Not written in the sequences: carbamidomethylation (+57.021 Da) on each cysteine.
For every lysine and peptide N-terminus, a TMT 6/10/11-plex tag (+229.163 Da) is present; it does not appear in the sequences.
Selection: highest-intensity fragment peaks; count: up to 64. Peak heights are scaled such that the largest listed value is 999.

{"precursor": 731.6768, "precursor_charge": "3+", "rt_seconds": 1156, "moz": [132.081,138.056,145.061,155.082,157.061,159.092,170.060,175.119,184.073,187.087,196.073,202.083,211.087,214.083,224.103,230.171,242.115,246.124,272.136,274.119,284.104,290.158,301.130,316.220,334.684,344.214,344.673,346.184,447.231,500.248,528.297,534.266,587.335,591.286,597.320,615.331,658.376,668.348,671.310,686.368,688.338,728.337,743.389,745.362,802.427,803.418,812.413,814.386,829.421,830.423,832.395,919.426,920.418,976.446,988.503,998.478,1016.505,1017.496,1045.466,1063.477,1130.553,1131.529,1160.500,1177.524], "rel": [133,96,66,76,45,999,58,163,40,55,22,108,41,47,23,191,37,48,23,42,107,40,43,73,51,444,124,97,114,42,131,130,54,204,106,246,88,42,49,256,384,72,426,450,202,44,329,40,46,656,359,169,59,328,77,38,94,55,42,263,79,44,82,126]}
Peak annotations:
  175.119 y1 +R
  346.184 y3 +GN
  447.231 y4 +T
  534.266 y5 +S
  591.286 y6 +G
  688.338 y7 +P
  344.673 y7(2+)
  745.362 y8 +G
  832.395 y9 +S
  919.426 y10 +S
  976.446 y11 +G
  1063.477 y12 +S
  1177.524 y13 +N
  344.214 b1 +N
  528.297 b3 +PS
  615.331 b4 +S
  686.368 b5 +A
  743.389 b6 +G
  830.423 b7 +S
  1016.505 b8 +W
  1130.553 b9 +N
  272.136 y2-17
  671.310 y7-17
  728.337 y8-17
  814.386 y9-18
  1045.466 y12-18
  1160.500 y13-17
  597.320 b4-18
  812.413 b7-18
  316.220 a1
  587.335 a4
  658.376 a5
  802.427 a7
  988.503 a8
  145.061 int GS
  155.082 int GP
  184.073 int NS-18
  202.083 int NS
  224.103 int SGP-18
  242.115 int SGP
  246.124 int SW-28
  274.119 int SW
  301.130 int WN
  159.092 W immonium
  230.171 intact tag
Ranked matches:
- NPSSAGSWNSGSSGPGSTGNR (confidence 99%)
Calculated monoisotopic mass: 2192.0045 Da
Share of listed intensity explained: 88%
Bond coverage: 18 of 20
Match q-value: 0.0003
Neutral mass: 2192.009 Da

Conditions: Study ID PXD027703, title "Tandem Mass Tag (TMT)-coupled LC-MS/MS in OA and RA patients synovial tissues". Origin (species): Homo sapiens. Experimental condition: run type: fraction series; material: synovial tissue; mixed groups: rheumatoid arthritis pools and osteoarthritis pools; extract: high pH reversed-phase peptide fraction. Digested with trypsin. Fragmentation: HCD; instrument: Q Exactive.